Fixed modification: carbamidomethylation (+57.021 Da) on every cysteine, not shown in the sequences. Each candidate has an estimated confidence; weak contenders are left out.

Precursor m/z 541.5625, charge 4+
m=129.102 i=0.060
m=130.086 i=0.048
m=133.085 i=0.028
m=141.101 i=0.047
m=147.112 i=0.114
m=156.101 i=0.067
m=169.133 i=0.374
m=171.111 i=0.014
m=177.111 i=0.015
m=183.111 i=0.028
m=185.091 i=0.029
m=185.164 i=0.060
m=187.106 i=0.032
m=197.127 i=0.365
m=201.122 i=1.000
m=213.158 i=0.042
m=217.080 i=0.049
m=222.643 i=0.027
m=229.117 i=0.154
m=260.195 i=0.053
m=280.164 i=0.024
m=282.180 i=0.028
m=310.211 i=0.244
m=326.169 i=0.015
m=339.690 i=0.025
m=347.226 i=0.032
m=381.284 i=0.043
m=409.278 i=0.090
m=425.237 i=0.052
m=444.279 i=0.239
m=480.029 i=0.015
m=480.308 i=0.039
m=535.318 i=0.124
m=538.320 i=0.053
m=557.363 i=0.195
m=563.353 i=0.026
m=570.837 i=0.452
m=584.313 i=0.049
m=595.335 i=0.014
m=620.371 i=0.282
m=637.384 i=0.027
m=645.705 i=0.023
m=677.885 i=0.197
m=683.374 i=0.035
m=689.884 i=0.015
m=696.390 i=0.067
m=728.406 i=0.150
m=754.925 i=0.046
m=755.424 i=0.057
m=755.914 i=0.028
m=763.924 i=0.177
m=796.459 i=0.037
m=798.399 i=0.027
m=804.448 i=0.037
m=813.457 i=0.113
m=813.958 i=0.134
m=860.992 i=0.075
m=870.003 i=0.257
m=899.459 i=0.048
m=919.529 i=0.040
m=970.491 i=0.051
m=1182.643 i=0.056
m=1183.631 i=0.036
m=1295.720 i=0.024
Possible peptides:
1. DIPVLVATDVAARGLDIPSIK, 99%
Modifications: none
Calculated mass: 2162.2311 Da
Mass error: -4.7 ppm
Source protein: ATP-dependent RNA helicase DDX42 (DDX42, Q86XP3)
Location: 548-568
Organism: Homo sapiens
Measured neutral mass: 2162.221 Da
Stretches of unproven order: D1-I2, A12-G14, L15-D16
Peak annotations: 129.10 -> y1-H2O, 130.09 -> y1-NH3, 147.11 -> y1, 169.13 -> int PV-CO, 171.11 -> int VA, 185.09 -> int PS, 185.16 -> int VL-CO, 197.13 -> int PV, 201.12 -> a2, 213.16 -> int VL, 217.08 -> int TD, 222.64 -> y4^2, 229.12 -> b2, 260.20 -> y2, 310.21 -> int IPV, 326.17 -> b3, 347.23 -> y3, 409.28 -> int PVLV, 425.24 -> b4, 444.28 -> y4, 535.32 -> y10^2, 538.32 -> b5, 557.36 -> y5, 570.84 -> y11^2, 620.37 -> y12^2, 637.38 -> b6, 645.71 -> y19^3, 677.89 -> y13^2, 689.88 -> b14^2, 728.41 -> y14^2, 754.93 -> y15-H2O^2, 755.42 -> y15-H2O^2 isotope, 763.92 -> y15^2, 804.45 -> y16-H2O^2, 813.46 -> y16^2, 813.96 -> y16^2 isotope, 860.99 -> y17-H2O^2, 870.00 -> y17^2, 919.53 -> y18^2

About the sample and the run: Sample from Homo sapiens. Sample details: material: colorectal tissue, microdissected cells (FFPE); clinical group: adenoma. Cleaved with trypsin. MS/MS fragmentation: HCD.